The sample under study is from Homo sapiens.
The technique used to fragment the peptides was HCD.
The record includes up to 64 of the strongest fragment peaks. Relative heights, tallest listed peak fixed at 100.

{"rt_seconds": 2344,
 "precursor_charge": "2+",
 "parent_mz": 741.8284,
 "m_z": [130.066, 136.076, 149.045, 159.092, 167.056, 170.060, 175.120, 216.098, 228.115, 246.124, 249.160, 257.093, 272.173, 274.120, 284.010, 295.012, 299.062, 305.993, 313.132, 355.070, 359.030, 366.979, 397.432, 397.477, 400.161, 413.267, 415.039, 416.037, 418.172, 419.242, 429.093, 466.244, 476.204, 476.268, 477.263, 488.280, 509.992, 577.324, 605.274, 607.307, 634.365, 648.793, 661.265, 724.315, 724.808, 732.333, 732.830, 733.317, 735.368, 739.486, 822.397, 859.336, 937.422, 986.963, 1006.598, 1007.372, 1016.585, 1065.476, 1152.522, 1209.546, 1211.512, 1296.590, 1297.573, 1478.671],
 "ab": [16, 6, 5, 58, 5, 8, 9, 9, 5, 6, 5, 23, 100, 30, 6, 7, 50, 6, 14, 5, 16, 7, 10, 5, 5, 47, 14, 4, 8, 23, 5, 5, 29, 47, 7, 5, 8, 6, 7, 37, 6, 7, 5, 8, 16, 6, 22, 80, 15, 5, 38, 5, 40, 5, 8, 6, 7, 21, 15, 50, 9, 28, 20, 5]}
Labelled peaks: 159.092 is imm W, 175.120 is y1, 216.098 is SQ internal, 246.124 is a2, 272.173 is y2, 274.120 is b2, 313.132 is b3-H2O, 400.161 is b4-H2O, 418.172 is b4, 419.242 is y3, 476.268 is y4, 605.274 is y11++, 607.307 is y5, 648.793 is y12++, 661.265 is b6, 732.830 is prec-H2O++, 733.317 is prec-NH3++, 735.368 is y6, 822.397 is y7, 859.336 is b8-NH3, 937.422 is y8, 1007.372 is b9, 1065.476 is y9, 1152.522 is y10, 1209.546 is y11, 1296.590 is y12
Proposed sequence: WSGSQDSQMGFPR
How sure: confident, 99%
Mods: none
Molecular formula: C63H91N19O21S
Bonds covered: 12 of 12
Protein: Coiled-coil domain-containing protein 120 (CCDC120, Q96HB5)
Position in protein: 328-340
Neutral mass: 1481.642 Da